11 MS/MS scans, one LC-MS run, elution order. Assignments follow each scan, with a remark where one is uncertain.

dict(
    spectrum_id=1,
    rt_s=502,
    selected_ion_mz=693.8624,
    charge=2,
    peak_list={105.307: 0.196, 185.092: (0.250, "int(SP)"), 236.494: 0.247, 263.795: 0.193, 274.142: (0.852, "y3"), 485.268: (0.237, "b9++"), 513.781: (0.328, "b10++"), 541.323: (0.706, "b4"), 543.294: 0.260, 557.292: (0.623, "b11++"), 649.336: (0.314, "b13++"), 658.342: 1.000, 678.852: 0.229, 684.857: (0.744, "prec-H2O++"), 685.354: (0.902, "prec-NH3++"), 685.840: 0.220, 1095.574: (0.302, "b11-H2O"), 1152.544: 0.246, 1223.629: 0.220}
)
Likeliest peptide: RRLDSGNVAGSPSA [90%]
Elemental formula: C55H95N21O21; Error: +6.6 ppm; Order not shown by the fragments: R1-D4, S5-A9, P12-S13

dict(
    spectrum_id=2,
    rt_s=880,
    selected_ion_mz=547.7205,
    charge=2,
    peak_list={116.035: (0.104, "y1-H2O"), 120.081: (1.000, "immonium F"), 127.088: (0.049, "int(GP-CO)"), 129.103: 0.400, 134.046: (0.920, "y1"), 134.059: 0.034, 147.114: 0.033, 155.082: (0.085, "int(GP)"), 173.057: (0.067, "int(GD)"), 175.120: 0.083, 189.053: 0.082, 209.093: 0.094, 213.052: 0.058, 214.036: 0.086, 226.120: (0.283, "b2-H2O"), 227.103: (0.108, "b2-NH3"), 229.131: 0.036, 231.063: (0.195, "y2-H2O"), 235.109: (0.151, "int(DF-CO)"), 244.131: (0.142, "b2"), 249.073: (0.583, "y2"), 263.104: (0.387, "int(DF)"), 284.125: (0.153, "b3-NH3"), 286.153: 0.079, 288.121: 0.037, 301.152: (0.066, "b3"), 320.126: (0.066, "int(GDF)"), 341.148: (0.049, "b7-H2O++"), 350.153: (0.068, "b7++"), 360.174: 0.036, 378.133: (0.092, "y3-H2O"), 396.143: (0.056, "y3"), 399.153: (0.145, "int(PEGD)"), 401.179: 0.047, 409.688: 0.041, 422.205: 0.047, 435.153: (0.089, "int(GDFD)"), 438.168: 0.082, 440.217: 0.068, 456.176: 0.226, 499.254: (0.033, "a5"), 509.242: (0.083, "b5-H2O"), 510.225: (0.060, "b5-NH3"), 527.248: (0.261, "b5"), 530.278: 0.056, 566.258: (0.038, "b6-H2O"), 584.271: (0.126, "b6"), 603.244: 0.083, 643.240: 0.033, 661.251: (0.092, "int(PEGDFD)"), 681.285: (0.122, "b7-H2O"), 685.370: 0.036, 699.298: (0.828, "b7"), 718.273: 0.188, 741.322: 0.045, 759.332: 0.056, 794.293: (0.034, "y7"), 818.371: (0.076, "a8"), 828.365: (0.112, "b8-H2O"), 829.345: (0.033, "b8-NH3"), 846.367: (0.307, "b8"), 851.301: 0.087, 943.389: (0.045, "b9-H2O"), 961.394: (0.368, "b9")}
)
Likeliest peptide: DKGPEGDFDD [95%]
Elemental formula: C45H63N11O21; Error: +5.9 ppm; Order not shown by the fragments: D1-K2, P4-E5

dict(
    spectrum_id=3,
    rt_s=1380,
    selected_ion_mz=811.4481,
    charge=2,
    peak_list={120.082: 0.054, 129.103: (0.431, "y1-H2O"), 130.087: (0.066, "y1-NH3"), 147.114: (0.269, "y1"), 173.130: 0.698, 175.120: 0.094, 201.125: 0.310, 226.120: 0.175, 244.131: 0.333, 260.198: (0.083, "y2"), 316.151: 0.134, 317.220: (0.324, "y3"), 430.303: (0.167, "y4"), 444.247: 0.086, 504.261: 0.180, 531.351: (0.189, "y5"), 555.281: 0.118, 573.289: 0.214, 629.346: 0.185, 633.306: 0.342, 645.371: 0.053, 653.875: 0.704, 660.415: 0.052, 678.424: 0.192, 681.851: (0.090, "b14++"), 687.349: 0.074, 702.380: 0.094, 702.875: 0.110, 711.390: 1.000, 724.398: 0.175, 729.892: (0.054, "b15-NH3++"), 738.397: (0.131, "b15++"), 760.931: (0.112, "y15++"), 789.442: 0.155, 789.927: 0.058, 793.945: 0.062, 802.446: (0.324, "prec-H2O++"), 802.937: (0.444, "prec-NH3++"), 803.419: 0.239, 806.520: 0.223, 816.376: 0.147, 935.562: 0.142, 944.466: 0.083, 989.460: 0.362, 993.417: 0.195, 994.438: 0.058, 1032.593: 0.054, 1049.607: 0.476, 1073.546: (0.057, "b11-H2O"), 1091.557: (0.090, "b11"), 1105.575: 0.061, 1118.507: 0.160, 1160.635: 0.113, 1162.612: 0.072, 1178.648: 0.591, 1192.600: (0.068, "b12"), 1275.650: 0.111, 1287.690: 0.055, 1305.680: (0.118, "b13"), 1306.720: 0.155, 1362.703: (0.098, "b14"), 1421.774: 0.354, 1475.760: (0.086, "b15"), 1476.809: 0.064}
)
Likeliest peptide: TMM(ox)LATGAARATIGIK [45%]; or TM(ox)MLATGAARATIGIK [5%]
These differ only in where the modification sits.
Likely also present: RIMLDNMDEPTMR/2 at m/z 811.38, with 175.120 -> y1 | 504.261 -> y4 | 629.346 -> b5 | 633.306 -> y5 | 989.460 -> b8 | 993.417 -> y8 | 1118.507 -> b9

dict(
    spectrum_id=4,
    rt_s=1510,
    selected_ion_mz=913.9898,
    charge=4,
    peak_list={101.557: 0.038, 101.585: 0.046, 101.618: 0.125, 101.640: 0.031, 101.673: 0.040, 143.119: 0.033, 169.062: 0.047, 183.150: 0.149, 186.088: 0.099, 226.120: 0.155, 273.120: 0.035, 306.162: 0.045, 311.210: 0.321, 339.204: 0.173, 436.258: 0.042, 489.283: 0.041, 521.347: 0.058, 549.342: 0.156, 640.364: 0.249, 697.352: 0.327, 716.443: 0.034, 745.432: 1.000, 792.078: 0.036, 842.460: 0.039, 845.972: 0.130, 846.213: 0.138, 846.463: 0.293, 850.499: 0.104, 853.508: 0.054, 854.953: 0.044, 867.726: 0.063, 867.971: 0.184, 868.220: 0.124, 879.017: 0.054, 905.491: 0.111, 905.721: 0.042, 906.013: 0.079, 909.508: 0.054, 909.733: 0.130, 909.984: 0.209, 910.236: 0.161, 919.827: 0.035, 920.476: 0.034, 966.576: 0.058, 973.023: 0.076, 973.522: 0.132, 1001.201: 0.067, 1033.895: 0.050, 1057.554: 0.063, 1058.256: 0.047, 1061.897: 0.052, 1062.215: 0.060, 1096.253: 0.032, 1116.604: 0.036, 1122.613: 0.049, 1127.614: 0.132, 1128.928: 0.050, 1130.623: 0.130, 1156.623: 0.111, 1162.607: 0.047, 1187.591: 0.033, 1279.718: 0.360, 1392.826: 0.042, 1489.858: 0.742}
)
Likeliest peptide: no reliable match

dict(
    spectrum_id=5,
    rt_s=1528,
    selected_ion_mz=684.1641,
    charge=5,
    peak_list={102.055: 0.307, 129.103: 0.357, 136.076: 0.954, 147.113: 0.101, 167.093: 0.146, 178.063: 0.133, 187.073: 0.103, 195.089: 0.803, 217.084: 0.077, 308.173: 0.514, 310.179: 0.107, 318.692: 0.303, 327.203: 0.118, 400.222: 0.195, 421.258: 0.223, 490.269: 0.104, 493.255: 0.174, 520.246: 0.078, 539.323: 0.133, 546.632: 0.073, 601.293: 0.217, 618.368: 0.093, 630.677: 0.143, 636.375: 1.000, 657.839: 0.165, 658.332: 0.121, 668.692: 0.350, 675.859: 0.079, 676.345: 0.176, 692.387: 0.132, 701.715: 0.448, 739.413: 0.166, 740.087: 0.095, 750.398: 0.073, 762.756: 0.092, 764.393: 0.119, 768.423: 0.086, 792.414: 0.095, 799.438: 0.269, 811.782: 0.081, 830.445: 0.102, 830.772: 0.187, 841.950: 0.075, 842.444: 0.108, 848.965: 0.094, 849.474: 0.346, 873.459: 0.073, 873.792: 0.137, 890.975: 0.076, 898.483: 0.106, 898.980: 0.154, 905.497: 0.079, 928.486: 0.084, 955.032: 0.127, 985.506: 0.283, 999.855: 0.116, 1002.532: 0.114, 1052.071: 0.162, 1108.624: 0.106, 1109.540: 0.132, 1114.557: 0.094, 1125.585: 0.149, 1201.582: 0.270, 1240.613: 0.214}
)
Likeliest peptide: no reliable match

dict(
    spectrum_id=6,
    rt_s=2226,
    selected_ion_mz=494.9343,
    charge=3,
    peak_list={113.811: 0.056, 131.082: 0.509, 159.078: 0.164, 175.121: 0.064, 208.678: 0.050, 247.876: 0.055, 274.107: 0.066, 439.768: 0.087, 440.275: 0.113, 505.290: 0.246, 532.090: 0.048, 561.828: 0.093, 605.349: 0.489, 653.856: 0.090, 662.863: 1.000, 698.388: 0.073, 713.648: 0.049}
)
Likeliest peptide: unidentified

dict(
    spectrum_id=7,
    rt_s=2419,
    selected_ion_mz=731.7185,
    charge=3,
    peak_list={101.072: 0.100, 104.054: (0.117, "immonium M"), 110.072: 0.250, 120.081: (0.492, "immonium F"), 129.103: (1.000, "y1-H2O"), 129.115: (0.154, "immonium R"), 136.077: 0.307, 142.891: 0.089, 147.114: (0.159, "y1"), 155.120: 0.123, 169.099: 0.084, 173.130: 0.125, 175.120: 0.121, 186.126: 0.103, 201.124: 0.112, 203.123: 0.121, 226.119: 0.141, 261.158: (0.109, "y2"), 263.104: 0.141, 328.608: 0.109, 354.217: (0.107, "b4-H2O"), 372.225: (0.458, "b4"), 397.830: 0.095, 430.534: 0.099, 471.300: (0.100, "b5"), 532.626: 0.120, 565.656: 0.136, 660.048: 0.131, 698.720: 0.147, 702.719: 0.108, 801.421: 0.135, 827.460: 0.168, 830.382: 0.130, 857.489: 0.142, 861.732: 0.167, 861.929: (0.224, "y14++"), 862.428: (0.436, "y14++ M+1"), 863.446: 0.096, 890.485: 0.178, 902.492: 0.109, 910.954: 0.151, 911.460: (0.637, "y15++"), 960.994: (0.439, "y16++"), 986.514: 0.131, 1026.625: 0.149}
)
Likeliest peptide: SGKVVFEELRDLLGEEMNK [90%]
Elemental formula: C95H157N25O32S; Error: +8.6 ppm; Order not shown by the fragments: S1-K3, F6-M17

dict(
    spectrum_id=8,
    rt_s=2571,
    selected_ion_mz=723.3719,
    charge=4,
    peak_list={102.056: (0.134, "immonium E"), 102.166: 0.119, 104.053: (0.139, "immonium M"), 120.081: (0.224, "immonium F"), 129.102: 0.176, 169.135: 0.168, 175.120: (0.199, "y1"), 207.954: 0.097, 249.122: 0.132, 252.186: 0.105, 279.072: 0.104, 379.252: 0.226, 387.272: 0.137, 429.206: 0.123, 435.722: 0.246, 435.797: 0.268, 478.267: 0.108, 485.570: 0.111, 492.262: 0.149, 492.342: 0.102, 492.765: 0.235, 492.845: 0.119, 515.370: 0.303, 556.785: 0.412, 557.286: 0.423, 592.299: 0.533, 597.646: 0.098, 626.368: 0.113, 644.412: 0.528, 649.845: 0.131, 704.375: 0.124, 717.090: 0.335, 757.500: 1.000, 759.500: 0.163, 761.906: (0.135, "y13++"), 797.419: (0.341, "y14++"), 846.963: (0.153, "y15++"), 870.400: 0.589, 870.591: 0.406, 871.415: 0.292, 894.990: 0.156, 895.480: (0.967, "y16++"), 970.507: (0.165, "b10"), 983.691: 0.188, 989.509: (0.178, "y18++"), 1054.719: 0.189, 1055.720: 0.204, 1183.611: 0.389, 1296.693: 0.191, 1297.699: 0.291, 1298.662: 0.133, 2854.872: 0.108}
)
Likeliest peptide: IGGVPVFENGMPVADDLDALLAPHMRR [90%]
Elemental formula: C127H204N36O37S2; Error: -1.5 ppm; Order not shown by the fragments: I1-N9, D15-R26

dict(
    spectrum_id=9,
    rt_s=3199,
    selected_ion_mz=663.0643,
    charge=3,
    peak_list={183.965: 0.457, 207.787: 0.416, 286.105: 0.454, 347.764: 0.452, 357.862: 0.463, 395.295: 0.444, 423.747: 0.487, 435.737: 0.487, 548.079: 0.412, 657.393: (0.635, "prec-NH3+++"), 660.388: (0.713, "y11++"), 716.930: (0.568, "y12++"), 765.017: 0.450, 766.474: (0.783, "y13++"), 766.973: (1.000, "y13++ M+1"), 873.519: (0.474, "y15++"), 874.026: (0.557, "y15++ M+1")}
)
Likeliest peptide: QLDVVLSVLEKLAKEFR [75%]

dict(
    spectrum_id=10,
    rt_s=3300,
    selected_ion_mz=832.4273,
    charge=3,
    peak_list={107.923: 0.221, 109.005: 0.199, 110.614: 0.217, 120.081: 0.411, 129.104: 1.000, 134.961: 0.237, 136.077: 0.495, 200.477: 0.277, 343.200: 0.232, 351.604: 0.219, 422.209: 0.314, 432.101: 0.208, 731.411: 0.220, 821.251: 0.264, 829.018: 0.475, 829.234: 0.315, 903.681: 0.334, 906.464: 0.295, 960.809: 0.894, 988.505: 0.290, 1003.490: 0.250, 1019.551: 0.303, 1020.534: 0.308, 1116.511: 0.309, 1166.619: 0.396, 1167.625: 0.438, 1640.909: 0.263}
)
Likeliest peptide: not identified

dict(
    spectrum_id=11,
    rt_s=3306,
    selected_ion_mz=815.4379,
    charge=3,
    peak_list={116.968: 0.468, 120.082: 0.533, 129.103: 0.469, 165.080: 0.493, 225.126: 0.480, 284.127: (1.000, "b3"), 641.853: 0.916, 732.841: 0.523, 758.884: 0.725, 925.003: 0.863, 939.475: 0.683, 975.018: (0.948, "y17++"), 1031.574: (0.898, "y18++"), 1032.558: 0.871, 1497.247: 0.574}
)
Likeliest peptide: DPAVITPDTDLYAVMEVILGRR [60%]

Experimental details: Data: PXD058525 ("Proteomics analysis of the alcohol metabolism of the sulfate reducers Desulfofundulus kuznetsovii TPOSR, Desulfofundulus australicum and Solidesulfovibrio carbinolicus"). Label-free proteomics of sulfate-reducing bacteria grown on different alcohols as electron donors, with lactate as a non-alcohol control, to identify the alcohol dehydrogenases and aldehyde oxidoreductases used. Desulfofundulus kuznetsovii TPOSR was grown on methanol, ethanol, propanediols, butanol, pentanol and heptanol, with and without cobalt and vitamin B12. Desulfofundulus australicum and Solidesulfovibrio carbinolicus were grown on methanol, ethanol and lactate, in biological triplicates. Sample details: material: cells; genotype: wild type; treatment: electron donor: ethanol; dose: 20 mM; medium: sulfate basal medium with cobalt and vitamin B12; time: mid-exponential phase. Proteins were digested with trypsin. How were the spectra acquired? On Orbitrap Exploris 480, using HCD.